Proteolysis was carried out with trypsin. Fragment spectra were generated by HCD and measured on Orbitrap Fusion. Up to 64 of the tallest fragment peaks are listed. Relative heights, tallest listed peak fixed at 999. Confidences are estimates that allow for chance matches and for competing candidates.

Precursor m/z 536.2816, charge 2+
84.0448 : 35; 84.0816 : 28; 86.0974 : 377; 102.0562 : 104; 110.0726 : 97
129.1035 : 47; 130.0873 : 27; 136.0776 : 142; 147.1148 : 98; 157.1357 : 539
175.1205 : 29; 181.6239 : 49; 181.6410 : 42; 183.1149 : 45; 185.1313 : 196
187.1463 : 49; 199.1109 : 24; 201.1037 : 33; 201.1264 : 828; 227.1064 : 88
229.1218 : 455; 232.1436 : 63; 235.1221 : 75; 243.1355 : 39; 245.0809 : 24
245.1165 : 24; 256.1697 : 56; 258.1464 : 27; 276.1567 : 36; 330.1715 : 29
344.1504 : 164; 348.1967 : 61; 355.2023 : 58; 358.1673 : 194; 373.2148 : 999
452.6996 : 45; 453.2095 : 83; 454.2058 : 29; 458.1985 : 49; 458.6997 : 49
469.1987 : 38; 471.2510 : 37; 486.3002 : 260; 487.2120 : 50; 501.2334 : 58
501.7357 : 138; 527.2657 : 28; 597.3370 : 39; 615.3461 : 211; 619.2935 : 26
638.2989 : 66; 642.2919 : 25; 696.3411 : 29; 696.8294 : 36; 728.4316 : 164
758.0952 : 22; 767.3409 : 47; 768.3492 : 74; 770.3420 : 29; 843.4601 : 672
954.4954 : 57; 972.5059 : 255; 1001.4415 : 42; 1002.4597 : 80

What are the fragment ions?
imm(E-18) 84.0448; imm(K-17) 84.0816; imm(L/I) 86.0974; imm(E) 102.0562; y1-18 129.1035; y1-17 130.0873; y1 147.1148; int PE-28 199.1109; a2 201.1264; int PE 227.1064; b2 229.1218; int ED 245.0809; y2-18 258.1464; y2 276.1567; b3 344.1504; y3-18 355.2023; int EDI 358.1673; y3 373.2148; int DIEL 471.2510; y4 486.3002; int EDIE 487.2120; y5-18 597.3370; y5 615.3461; y6 728.4316; y7 843.4601; y8-18 954.4954; y8 972.5059

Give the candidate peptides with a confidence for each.
#1 VEDIELPEK	0.99

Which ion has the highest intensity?
The peak at m/z 373.2148 is assigned to y3, which represents the last 3 residues (PEK), charge 1+.

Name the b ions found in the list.
b2 and b3.

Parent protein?
Probable histone-arginine methyltransferase 1.3 (PRMT13, Q84W92), residues 242 to 250; number of other genes with the same peptide: 2.